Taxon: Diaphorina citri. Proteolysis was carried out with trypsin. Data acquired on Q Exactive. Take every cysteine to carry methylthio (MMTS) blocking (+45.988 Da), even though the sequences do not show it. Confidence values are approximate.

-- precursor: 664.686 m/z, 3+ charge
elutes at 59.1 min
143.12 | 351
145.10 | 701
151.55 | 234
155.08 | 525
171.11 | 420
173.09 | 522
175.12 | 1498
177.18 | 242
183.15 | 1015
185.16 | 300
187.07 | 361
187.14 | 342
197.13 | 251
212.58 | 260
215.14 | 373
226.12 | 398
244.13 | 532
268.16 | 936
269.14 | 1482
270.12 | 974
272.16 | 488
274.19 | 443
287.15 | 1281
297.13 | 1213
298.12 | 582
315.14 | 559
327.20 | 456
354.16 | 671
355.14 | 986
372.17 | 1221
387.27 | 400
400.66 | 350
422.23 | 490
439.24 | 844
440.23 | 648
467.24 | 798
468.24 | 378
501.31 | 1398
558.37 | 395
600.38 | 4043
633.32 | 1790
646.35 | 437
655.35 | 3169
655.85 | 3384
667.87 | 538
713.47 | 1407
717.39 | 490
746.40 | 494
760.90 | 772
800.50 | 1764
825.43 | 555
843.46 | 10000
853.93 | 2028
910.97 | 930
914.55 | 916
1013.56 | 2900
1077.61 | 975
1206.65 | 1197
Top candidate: ATLGEADKEYNSIVNLVR [99%]
Modifications: none
Explained intensity: 34%
Cleavages seen: 15 of 17
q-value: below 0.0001
Precursor neutral mass: 1991.036 Da
Order not shown by the fragments: A1-T2, A6-D7
Peaks accounted for:
145.10 → a2
155.08 → b2-H2O
173.09 → b2
175.12 → y1
268.16 → b3-H2O
272.16 → int(TLG)
274.19 → y2
327.20 → int(IVN)
387.27 → y3
501.31 → y4
600.38 → y5
667.87 → y11^2+
713.47 → y6
760.90 → y13^2+
800.50 → y7
825.43 → y14^2+
853.93 → y15^2+
914.55 → y8
1077.61 → y9
1206.65 → y10
Likely co-fragmented peptide: QWGLPISELER [z=2] - b2 315.14, b3 372.17, y5 633.32, y6 746.40, y7 843.46, y9 1013.56